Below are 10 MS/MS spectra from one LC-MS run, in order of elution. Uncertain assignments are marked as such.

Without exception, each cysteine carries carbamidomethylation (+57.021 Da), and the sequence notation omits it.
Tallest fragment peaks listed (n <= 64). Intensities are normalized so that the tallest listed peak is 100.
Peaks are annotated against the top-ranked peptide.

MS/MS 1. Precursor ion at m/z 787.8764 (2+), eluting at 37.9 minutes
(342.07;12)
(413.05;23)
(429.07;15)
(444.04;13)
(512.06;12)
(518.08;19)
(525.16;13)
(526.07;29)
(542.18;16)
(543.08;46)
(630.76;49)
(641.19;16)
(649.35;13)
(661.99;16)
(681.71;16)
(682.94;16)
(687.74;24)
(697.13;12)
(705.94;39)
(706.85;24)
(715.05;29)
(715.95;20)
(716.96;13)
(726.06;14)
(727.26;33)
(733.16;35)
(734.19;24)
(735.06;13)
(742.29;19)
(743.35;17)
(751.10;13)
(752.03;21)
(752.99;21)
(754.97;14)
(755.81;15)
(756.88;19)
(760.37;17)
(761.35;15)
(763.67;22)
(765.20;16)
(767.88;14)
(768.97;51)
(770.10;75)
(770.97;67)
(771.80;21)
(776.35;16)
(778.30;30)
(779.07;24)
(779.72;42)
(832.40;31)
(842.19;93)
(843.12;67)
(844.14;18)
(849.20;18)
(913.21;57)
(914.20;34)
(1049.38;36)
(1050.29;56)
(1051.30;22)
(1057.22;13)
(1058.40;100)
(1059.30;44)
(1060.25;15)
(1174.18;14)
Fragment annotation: [(842.19, "y7"), (913.21, "y8"), (733.16, "b8"), (914.20, "y8 13C"), (715.05, "b8-H2O"), (518.08, "y4"), (661.99, "b7"), (1057.22, "b11")]
Potential peptides:
* VGDEGGFAPNIQENK, 55%
* something else, 45%

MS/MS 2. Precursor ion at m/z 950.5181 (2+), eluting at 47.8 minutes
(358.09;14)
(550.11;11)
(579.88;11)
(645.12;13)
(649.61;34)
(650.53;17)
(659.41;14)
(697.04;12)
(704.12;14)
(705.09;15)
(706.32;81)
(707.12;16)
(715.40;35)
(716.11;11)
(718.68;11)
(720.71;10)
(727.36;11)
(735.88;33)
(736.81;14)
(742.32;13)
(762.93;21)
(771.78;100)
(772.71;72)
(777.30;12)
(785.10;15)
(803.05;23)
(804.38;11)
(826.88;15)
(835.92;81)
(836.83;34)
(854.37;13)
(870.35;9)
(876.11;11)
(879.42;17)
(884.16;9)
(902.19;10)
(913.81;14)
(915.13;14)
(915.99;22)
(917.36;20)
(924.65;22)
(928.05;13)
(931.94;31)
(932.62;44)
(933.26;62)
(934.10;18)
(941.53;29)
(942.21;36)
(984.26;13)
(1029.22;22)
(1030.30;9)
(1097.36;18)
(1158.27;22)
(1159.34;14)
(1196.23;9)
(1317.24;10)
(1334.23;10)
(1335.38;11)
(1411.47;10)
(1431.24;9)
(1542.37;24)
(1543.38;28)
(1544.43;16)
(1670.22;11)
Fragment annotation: [(771.78, "b14++"), (835.92, "b15++"), (942.21, "prec-NH3++"), (715.40, "b13++"), (735.88, "y13++"), (803.05, "b7"), (1158.27, "b10"), (1029.22, "b9"), (1097.36, "y10"), (785.10, "b7-H2O"), (704.12, "b6"), (1159.34, "b10 13C"), (984.26, "y9"), (1411.47, "b13-H2O"), (884.16, "b16++"), (1030.30, "b9 13C")]
Potential peptides:
* SLNDHHVLLEGTLLKPN, 99%

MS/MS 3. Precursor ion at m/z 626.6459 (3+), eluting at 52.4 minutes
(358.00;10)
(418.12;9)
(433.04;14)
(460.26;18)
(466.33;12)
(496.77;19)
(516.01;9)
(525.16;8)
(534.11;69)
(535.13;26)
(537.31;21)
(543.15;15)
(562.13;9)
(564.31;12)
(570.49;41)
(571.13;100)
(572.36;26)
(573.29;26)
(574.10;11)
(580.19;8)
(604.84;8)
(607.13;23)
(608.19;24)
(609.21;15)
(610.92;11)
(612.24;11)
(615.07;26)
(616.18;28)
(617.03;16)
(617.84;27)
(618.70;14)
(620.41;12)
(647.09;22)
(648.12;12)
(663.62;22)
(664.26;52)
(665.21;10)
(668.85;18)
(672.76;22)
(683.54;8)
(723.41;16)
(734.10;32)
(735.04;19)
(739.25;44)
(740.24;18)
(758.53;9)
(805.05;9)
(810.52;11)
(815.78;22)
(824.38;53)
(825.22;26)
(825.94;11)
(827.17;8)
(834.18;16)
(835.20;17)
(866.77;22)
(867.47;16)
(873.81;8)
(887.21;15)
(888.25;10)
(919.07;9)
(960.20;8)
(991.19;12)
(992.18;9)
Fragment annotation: [(534.11, "y5"), (824.38, "y15++"), (734.10, "y7"), (616.18, "b11++"), (535.13, "y5 13C"), (672.76, "b12++"), (647.09, "y6"), (537.31, "b9++"), (735.04, "y7 13C"), (460.26, "y9++"), (723.41, "b13++"), (433.04, "y4"), (648.12, "y6 13C"), (873.81, "y16++")]
Potential peptides:
* MVYAHFPINASITN[Deamidated]GNK, 80%
* MVYAHFPINASITNGN[Deamidated]K, 15%

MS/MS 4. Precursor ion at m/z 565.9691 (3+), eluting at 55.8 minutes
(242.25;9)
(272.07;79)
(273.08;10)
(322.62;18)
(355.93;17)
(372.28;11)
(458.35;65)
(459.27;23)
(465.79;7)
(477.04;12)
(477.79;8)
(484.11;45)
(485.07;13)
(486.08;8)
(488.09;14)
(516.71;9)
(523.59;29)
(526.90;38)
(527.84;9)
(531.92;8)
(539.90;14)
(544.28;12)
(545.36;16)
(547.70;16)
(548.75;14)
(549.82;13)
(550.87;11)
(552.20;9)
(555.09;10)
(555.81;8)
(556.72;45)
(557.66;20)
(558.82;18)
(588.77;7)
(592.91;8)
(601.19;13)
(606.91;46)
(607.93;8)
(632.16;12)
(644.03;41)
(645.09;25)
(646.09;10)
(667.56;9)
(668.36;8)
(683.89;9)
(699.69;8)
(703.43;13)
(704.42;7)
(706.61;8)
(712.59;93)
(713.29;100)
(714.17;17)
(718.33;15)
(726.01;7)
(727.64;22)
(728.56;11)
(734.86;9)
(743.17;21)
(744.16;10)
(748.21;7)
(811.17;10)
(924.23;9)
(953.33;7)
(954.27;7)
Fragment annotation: [(713.29, "b12++"), (272.07, "y2"), (606.91, "b10++"), (484.11, "y4"), (644.03, "y5"), (526.90, "b9++"), (727.64, "y12++"), (743.17, "y6"), (322.62, "y5++"), (372.28, "y6++"), (744.16, "y6 13C"), (953.33, "b8")]
Potential peptides:
* IKPLCDLLVCPDPR, 85%
* something else, 15%

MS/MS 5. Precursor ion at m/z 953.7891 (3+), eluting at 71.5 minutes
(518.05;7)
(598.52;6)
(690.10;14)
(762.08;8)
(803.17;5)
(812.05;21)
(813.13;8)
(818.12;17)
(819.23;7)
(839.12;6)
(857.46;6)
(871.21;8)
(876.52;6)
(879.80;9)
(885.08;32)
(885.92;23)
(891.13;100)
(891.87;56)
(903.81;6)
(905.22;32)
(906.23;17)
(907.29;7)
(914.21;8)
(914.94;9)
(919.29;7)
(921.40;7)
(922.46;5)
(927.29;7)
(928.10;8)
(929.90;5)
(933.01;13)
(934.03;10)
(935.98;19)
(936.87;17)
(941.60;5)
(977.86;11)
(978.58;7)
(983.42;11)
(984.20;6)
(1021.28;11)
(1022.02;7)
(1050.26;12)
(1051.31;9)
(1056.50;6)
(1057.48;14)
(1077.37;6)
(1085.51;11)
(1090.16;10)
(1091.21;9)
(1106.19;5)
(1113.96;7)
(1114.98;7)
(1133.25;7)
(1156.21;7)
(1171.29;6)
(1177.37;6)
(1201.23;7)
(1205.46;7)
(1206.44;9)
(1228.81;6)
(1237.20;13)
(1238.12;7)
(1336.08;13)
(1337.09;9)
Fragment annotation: [(891.13, "y24+++"), (905.22, "y9"), (885.08, "b15++"), (812.05, "b14++"), (906.23, "y9 13C"), (818.12, "y8"), (690.10, "y6"), (1237.20, "y12"), (1336.08, "y24++"), (1050.26, "b9"), (1021.28, "b18++"), (977.86, "b17++"), (1085.51, "b20++"), (983.42, "y18++"), (1090.16, "y11"), (1051.31, "b9 13C"), (1206.44, "y22++"), (1091.21, "y11 13C"), (914.21, "b16++ or y25-H2O+++"), (762.08, "b13++"), (819.23, "y8 13C"), (518.05, "y4"), (1238.12, "y12 13C"), (1171.29, "b22++"), (1177.37, "y21++")]
Potential peptides:
* TSPYGQIFRPDNFVFGQSGAGN[Deamidated]NWAK, 60%
* TSPYGQIFRPDNFVFGQSGAGNN[Deamidated]WAK, 35%

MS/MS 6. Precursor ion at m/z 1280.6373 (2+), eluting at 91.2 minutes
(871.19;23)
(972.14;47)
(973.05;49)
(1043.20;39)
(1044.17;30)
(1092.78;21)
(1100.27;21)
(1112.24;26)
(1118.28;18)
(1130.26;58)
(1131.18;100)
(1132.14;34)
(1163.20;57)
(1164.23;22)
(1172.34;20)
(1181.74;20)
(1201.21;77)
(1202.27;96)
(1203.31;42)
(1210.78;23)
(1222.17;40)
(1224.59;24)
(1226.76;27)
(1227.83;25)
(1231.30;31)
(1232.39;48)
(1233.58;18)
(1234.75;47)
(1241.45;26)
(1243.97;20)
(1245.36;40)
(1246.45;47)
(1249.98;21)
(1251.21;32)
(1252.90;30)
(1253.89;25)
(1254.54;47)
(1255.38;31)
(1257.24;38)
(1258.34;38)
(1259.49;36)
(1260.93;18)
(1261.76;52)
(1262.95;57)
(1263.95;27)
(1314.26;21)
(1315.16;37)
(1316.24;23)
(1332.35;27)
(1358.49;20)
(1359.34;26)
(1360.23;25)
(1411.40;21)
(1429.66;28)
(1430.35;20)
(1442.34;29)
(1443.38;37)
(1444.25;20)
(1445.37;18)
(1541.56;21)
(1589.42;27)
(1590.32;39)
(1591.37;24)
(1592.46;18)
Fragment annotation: [(1201.21, "y13"), (1130.26, "y12"), (972.14, "y10"), (1245.36, "b11"), (1043.20, "y11"), (1044.17, "y11 13C"), (1442.34, "y15"), (1589.42, "y16"), (1112.24, "y12-H2O"), (871.19, "y9"), (1411.40, "b13-H2O"), (1314.26, "y14"), (1358.49, "b12")]
Potential peptides:
* YSGVTYADLFQLASATAIEEAGGPK picked at isotope +1, 70%
* something else, 30%

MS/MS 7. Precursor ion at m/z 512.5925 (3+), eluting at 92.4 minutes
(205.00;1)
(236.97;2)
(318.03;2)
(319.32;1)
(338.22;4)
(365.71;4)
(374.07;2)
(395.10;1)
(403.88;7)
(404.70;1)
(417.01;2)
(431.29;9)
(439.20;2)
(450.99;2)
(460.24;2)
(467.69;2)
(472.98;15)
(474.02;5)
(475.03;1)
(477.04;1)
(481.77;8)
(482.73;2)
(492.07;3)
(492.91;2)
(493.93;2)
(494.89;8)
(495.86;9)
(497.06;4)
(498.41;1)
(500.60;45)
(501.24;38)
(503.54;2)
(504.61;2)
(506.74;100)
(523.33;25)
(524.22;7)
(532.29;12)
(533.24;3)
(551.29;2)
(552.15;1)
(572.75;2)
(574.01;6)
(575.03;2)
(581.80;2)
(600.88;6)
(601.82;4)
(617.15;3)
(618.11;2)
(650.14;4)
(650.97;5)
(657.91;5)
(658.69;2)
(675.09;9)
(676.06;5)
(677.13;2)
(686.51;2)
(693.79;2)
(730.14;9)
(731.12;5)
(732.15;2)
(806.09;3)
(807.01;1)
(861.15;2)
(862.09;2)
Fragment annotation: [(506.74, "prec-H2O+++"), (523.33, "b10-H2O++"), (472.98, "y4"), (532.29, "b10++"), (495.86, "y9++"), (730.14, "b7"), (675.09, "y6"), (431.29, "b8++"), (481.77, "b9++"), (574.01, "y5"), (474.02, "y4 13C"), (731.12, "b7 13C"), (650.14, "b12++"), (365.71, "b7++"), (617.15, "b6"), (806.09, "y7"), (575.03, "y5 13C"), (318.03, "b3"), (374.07, "y3"), (581.80, "b11++"), (807.01, "y7 13C")]
Potential peptides:
* FGIVEALMTTVHSM, 99%

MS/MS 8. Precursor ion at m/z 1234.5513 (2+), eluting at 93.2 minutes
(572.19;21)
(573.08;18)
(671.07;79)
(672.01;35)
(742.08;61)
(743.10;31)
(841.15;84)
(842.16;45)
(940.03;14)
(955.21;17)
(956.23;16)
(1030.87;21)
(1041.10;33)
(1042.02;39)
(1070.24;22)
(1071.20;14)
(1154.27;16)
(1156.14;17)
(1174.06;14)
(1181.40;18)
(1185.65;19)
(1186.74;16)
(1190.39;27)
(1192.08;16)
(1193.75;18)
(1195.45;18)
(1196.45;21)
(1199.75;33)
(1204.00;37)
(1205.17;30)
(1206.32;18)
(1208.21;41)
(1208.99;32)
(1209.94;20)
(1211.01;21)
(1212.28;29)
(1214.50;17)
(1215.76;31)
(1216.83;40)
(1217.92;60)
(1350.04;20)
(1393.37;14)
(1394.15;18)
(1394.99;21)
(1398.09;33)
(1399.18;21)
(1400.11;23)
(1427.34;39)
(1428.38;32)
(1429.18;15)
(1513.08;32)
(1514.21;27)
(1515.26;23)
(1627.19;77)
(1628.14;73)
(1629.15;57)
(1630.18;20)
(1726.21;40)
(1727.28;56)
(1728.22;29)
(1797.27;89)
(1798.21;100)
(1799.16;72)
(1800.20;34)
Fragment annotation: [(1798.21, "y15 13C"), (1797.27, "y15"), (841.15, "b8"), (671.07, "b6"), (1627.19, "y13"), (1628.14, "y13 13C"), (742.08, "b7"), (842.16, "b8 13C"), (1427.34, "b13"), (672.01, "b6 13C"), (1041.10, "y8"), (1428.38, "b13 13C"), (743.10, "b7 13C"), (1070.24, "b10"), (572.19, "b5"), (955.21, "b9"), (1154.27, "y9"), (940.03, "y7"), (1071.20, "b10 13C")]
Potential peptides:
* DDVELVAVNDPFITTDYM[Oxidation]TYM, 75%
* DDVELVAVNDPFITTDYMTYM[Oxidation], 20%

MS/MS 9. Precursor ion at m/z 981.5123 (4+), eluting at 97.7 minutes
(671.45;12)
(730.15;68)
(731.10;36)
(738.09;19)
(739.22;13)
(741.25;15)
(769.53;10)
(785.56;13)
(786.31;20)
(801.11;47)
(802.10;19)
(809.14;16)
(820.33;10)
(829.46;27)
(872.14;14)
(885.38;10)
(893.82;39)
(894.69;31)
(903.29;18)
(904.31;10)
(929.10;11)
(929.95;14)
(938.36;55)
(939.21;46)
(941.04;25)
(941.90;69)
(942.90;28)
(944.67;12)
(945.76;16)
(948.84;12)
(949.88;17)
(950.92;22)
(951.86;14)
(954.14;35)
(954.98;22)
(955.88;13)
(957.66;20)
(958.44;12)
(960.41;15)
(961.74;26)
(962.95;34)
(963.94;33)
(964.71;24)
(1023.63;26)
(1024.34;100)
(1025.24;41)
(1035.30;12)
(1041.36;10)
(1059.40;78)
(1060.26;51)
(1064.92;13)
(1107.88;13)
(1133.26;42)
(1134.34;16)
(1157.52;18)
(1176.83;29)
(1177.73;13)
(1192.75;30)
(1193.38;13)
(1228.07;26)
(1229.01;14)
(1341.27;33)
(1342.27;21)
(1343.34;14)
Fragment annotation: [(1024.34, "y22++"), (1059.40, "y23++"), (730.15, "y6"), (801.11, "y7"), (1133.26, "y24++"), (731.10, "y6 13C"), (1192.75, "b24++"), (1228.07, "b25++"), (802.10, "y7 13C"), (872.14, "y8")]
Potential peptides:
* ILSDWLQDTLGVSAASFAPAAVVAAPVAGAAEAAPEVEEK picked at isotope +1, 90%

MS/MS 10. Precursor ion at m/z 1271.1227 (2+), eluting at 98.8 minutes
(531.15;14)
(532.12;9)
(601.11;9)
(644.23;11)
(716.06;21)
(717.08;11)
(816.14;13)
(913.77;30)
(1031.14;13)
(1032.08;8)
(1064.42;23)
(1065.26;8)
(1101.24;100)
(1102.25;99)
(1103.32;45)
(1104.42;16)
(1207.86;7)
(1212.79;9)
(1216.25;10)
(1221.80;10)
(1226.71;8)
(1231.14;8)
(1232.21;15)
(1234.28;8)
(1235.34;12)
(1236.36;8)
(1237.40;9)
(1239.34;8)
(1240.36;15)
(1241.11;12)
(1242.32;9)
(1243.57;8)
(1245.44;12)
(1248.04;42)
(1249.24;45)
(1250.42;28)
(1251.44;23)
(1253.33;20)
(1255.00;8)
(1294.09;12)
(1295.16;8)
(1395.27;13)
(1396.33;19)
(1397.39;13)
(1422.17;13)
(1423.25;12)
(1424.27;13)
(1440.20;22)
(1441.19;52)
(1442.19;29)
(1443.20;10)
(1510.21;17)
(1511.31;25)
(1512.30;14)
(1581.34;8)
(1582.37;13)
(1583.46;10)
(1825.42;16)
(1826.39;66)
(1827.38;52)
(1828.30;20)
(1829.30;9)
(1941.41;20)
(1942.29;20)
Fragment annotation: [(1101.24, "y11"), (1826.39, "b16"), (1827.38, "b16 13C"), (1440.20, "b12"), (716.06, "b6"), (1825.42, "y17"), (531.15, "y5"), (1031.14, "b9"), (1395.27, "y13"), (816.14, "y8"), (644.23, "y6"), (717.08, "b6 13C"), (601.11, "b5"), (1581.34, "y15"), (1032.08, "b9 13C"), (1231.14, "y12-NH3")]
Potential peptides:
* SLDVWDPFADFFPSTTALSAPTR, 99%

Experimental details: The protein sample was treated with trypsin for digestion. Method used for fragmentation: CID. MS2 resolution: low (0.5 m/z tolerance).